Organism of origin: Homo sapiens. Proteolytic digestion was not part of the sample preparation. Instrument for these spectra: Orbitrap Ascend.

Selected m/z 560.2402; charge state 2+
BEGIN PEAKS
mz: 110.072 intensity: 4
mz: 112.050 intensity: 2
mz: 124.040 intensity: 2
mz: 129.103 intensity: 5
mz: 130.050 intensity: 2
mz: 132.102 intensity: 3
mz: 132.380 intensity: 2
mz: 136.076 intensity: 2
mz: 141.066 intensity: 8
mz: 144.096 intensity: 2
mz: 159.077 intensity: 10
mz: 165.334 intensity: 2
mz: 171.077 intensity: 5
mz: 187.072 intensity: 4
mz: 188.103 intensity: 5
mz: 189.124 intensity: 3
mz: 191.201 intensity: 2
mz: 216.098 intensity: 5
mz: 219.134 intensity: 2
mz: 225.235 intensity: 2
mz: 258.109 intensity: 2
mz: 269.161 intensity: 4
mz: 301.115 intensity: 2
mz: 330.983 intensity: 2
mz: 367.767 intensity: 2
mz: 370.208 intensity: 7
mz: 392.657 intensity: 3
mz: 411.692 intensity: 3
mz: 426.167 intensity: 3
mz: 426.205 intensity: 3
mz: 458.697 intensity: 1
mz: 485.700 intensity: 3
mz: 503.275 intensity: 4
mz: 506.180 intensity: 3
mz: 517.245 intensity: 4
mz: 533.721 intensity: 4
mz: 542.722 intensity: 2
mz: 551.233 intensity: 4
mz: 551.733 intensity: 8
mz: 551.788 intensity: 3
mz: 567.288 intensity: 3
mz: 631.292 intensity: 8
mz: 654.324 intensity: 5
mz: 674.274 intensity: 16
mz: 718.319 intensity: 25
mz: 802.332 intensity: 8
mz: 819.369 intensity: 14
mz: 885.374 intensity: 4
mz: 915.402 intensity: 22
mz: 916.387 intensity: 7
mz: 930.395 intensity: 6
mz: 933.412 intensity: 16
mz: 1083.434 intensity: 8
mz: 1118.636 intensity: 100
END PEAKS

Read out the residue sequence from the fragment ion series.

The neutral mass of the precursor (m/z 560.2402, 2+) is 1118.466 Da.

The y ions, taken from the C-terminus, build up from water plus a proton (19.018):
y1 132.102: +113.084 = L/I
y2 269.161: +137.059 = H
y3 370.208: +101.047 = T
y4 517.245: +147.037 = M(+15.99)
y5 631.292: +114.047 = N
y6 718.319: +87.027 = S
y7 819.369: +101.050 = T
y8 933.412: +114.043 = N
MH+ - last y ion: 186.06 = possibly W, or A + D, or E + G (order not shown)

For the b series, read from the N-terminus and start from a proton (1.007):
b? 187.072: +186.065 = possibly W, or A + D, or E + G (order not shown)
b? 301.115: +114.043 = N

Combined: <186.065>NTSNM(+15.99)THL. These steps give only the mass of each gap. Read L as L or I.

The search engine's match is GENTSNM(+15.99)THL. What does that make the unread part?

The gap of 186.065 is GE, calculated 186.064.
The whole peptide comes to 1118.466 Da, against 1118.466 measured.

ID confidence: very strong
Annotation: {"imm H": 110.07, "y1": 132.10, "a2": 159.08, "b2": 187.07, "y2": 269.16, "b3": 301.12, "y3": 370.21, "y8-NH3++": 458.70, "y4": 517.25, "precursor-H2O++": 551.23, "precursor-NH3++": 551.73, "y5-CH4SO": 567.29, "y5": 631.29, "y6-CH4SO": 654.32, "y6": 718.32, "y7": 819.37, "y8-H2O": 915.40, "y8-NH3": 916.39, "y8": 933.41}